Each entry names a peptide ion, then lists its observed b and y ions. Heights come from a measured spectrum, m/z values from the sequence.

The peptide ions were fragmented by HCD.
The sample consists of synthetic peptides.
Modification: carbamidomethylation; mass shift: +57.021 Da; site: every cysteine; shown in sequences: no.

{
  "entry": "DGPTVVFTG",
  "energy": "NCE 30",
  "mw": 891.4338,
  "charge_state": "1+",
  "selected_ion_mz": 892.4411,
  "mz_array": [177.087,270.108,324.155,371.156,470.225,569.293,716.361,817.409],
  "intensity_array": [97,129,161,516,999,612,161,64],
  "annotation": ["y_2","b_3","y_3","b_4","b_5","b_6","b_7","b_8"]
}

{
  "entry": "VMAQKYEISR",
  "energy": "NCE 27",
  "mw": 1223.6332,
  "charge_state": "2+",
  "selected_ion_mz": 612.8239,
  "mz_array": [175.119,231.116,262.151,302.153,375.235,398.222,430.212,462.251,497.769,504.278,558.307,563.290,667.341,721.370,795.436,850.413,923.495,963.497,994.532,1050.529,1125.572],
  "intensity_array": [70,430,80,160,110,50,120,120,999,160,60,719,709,50,500,70,280,30,699,20,50],
  "annotation": ["y_1","b_2","y_2","b_3","y_3","y_6(2+)","b_4","y_7(2+)","y_8(2+)","y_4","b_5","y_9(2+)","y_5","b_6","y_6","b_7","y_7","b_8","y_8","b_9","y_9"]
}

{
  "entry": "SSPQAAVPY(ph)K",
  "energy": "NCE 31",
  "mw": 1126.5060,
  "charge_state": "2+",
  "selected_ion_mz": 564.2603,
  "mz_array": [147.113,175.071,390.142,400.183,428.702,471.220,477.228,487.195,520.744,542.257,586.264,657.301,728.338,856.396,953.449],
  "intensity_array": [20,30,30,20,20,20,999,809,20,20,150,180,380,20,50],
  "annotation": ["y_1","b_2","y_2","b_4","y_7(2+)","b_5","y_8(2+)","y_3","y_9(2+)","b_6","y_4","y_5","y_6","y_7","y_8"]
}

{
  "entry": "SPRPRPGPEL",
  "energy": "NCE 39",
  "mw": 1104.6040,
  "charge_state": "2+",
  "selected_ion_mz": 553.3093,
  "mz_array": [132.102,185.092,261.145,297.677,341.193,358.197,374.714,383.216,415.219,423.241,438.246,461.267,487.762,509.793,512.271,594.347,668.373,748.421,765.425],
  "intensity_array": [90,80,10,40,190,160,70,10,70,60,10,60,200,130,250,70,30,30,999],
  "annotation": ["y_1","b_2","y_2","b_5(2+)","b_3","y_3","b_7(2+)","y_7(2+)","y_4","b_8(2+)","b_4","y_8(2+)","b_9(2+)","y_9(2+)","y_5","b_5","y_6","b_7","y_7"]
}

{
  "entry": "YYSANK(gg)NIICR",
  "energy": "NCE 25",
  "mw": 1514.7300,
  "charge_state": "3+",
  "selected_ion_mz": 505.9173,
  "mz_array": [175.119,224.620,327.134,335.150,414.166,448.234,459.253,478.217,516.274,534.759,551.793,561.318,595.309,599.246,675.361,676.841,841.384,917.499,955.427,1031.542,1068.511],
  "intensity_array": [110,20,230,340,60,979,110,30,250,30,90,280,999,40,370,410,40,80,60,40,30],
  "annotation": ["y_1","y_3(2+)","b_2","y_2","b_3","y_3","y_6(2+)","b_7(2+)","y_7(2+)","b_8(2+)","y_8(2+)","y_4","y_9(2+)","b_5","y_5","y_10(2+)","b_6","y_6","b_7","y_7","b_8"]
}

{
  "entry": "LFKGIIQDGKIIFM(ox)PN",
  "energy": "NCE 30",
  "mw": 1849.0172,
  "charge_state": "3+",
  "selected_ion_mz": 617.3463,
  "mz_array": [133.061,230.114,261.160,377.149,389.255,446.276,550.827,559.360,607.369,663.911,672.444,737.445,800.503,810.963,915.530,972.551,1100.646,1213.730],
  "intensity_array": [40,999,50,20,20,50,30,110,50,50,80,80,30,40,30,10,20,10],
  "annotation": ["y_1","y_2","b_2","y_3","b_3","b_4","b_10(2+)","b_5","b_11(2+)","b_12(2+)","b_6","b_13(2+)","b_7","b_14(2+)","b_8","b_9","b_10","b_11"]
}

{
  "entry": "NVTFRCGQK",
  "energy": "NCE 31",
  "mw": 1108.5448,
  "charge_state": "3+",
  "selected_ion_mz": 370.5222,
  "mz_array": [138.089,147.113,214.119,246.615,275.171,315.166,324.666,332.193,389.687,398.200,418.198,448.724,492.223,498.258,648.325,778.366,795.393,896.441],
  "intensity_array": [30,509,80,20,30,50,210,90,110,729,30,999,130,90,130,110,90,40],
  "annotation": ["y_2(2+)","y_1","b_2","y_4(2+)","y_2","b_3","y_5(2+)","y_3","b_6(2+)","y_6(2+)","b_7(2+)","y_7(2+)","y_4","y_8(2+)","y_5","b_6","y_6","y_7"]
}